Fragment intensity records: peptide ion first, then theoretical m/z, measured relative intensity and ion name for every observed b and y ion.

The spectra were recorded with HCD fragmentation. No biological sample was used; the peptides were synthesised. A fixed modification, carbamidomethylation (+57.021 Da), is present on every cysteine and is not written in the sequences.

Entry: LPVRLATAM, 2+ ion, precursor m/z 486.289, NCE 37
150.058|100 y1; 211.144|7 b2; 221.095|29 y2;
233.660|2 b4^2; 310.213|2 b3; 322.143|2 y3;
325.721|4 b6^2; 429.747|6 y8^2; 466.314|16 b4;
579.398|7 b5; 650.435|17 b6; 662.365|14 y6;
751.482|32 b7; 761.434|42 y7; 822.520|20 b8;
858.487|88 y8

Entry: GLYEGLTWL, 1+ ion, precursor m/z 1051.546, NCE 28
171.113|6 b2; 318.181|57 y2; 334.176|35 b3;
419.229|33 y3; 463.219|51 b4; 520.240|60 b5;
532.313|7 y4; 589.334|7 y5; 633.324|73 b6;
718.377|13 y6; 734.372|100 b7; 881.440|14 y7;
920.451|25 b8

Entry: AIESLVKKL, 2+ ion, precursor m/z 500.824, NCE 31
132.102|12 y1; 185.128|77 b2; 260.197|23 y2;
314.171|9 b3; 344.242|3 y6^2; 388.292|25 y3;
401.203|5 b4; 408.763|19 y7^2; 465.305|18 y8^2;
487.360|16 y4; 514.287|3 b5; 600.444|10 y5;
613.356|4 b6; 687.476|45 y6; 816.519|100 y7

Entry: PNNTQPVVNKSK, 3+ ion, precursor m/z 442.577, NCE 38
147.113|12 y1; 212.103|55 b2; 234.145|31 y2;
326.146|54 b3; 362.240|27 y3; 386.240|9 y7^2;
427.194|51 b4; 476.283|64 y4; 555.252|60 b5;
575.351|100 y5; 674.420|38 y6; 771.472|42 y7

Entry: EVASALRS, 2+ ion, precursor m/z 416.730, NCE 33
229.118|10 b2; 262.151|6 y2; 375.235|23 y3;
446.272|46 y4; 533.304|68 y5; 604.341|100 y6